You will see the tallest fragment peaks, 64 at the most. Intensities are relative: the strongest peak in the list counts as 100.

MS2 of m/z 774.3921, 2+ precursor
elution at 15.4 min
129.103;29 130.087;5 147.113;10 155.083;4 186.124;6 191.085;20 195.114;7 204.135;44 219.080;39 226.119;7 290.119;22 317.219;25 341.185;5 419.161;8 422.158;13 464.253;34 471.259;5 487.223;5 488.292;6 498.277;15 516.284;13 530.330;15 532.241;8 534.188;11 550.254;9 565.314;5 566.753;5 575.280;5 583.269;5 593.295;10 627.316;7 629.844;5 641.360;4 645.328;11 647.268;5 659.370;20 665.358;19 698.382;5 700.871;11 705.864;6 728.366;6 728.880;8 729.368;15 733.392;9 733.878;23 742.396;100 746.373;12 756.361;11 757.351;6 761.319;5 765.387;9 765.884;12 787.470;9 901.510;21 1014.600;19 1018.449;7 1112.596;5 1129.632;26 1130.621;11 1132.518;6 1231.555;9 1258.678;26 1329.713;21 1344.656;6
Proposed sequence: M[+15.9949]AAEDLNKEGGVLGK (almost certain)
Molecular formula: C64H110N18O24S
Calculated mass: 1546.7661 Da
Matched intensity: 69%
Bond coverage: 13 of 14
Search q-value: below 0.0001
Neutral mass: 1546.770 Da
Residues whose order the peaks leave open: none
Assigned peaks: 742.396 [precursor-CH4SO^2] | 204.135 [y2] | 219.080 [b2] | 129.103 [y1-H2O] | 1129.632 [y11] | 1258.678 [y12] | 317.219 [y3] | 290.119 [b3] | 901.510 [y9] | 1329.713 [y13] | 659.370 [y7] | 191.085 [a2] | 1014.600 [y10] | 665.358 [y13^2] | 530.330 [y6] | 765.884 [precursor-NH3^2] | 700.871 [y14^2] | 534.188 [b5] | 147.113 [y1] | 765.387 [precursor-H2O^2] | 787.470 [y8] | 1231.555 [b12] | 419.161 [b4] | 226.119 [b3-CH4SO] | 1018.449 [b9] | 1344.656 [b13] | 186.124 [y2-H2O] | 471.259 [DLNK internal] | 629.844 [y12^2] | 130.087 [y1-NH3] | 647.268 [b6] | 565.314 [y11^2] | 1112.596 [y11-NH3] | 761.319 [b7] | 566.753 [b11^2] | 641.360 [y7-H2O] | 155.083 [b2-CH4SO]

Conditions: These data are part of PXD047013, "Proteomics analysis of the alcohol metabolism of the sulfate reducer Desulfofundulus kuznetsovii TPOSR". Material from Desulfofundulus sp. TPOSR was analysed. Experimental condition: strain: TPOSR (DSM 110707); genome: GCF_011393055.1; material: cells; treatment: lactate (20 mM) as electron donor; time: mid-exponential phase. Peptides were generated by digestion with trypsin. Setup: Orbitrap Exploris 480, HCD.